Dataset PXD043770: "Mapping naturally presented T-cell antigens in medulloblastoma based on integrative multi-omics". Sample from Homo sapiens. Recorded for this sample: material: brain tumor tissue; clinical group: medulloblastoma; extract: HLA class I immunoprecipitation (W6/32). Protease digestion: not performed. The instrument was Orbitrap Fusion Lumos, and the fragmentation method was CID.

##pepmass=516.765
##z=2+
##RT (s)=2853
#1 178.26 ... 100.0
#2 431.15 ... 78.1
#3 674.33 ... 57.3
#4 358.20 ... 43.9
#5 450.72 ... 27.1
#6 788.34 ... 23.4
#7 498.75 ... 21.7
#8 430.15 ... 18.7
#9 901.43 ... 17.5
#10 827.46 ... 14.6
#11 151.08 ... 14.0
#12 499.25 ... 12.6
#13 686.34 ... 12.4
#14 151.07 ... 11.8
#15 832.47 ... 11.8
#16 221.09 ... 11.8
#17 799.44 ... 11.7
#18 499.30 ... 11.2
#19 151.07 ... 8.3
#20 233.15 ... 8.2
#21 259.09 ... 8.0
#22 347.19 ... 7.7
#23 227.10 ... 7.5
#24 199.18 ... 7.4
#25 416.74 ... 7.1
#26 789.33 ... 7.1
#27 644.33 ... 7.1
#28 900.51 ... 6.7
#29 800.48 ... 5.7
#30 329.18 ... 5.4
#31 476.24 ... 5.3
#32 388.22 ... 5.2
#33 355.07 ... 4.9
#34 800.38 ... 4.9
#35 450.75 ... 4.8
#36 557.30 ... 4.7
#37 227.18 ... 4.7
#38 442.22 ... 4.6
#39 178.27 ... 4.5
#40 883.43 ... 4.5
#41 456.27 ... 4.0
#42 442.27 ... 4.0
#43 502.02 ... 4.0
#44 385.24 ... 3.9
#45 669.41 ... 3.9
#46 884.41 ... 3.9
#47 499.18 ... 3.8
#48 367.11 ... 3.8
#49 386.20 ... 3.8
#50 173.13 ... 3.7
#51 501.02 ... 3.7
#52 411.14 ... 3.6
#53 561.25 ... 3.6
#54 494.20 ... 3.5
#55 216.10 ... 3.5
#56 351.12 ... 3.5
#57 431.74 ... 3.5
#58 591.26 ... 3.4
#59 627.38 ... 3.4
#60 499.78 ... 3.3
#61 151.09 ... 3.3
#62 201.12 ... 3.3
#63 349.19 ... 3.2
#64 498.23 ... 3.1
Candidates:
  LLSQDENTL (confidence 99%)
Modified residues: none
Formula: C43H73N11O18
Share of listed intensity explained: 17%
Backbone bonds with an ion: 6 of 8
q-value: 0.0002
From protein: Cytospin-A (SPECC1L, Q69YQ0)
Protein positions: 325-333
Taxon: Homo sapiens
Order taken from the database: S3-Q4
Peak assignments: a2+ at 199.18, b2+ at 227.18, y2+ at 233.15, y3-H2O+ at 329.18, y3+ at 347.19, b4+ at 442.27, y4+ at 476.24, b5+ at 557.30, y5+ at 591.26, b6+ at 686.34, y7-H2O+ at 788.34, y7-NH3+ at 789.33, b7+ at 800.38, b8-NH3+ at 884.41, b8+ at 901.43
Likely also present: GM(+15.99)AERIPEL/2 at m/z 516.26, with y3+ at 358.20, b5+ at 561.25, y5+ at 627.38, b6+ at 674.33, y7+ at 827.46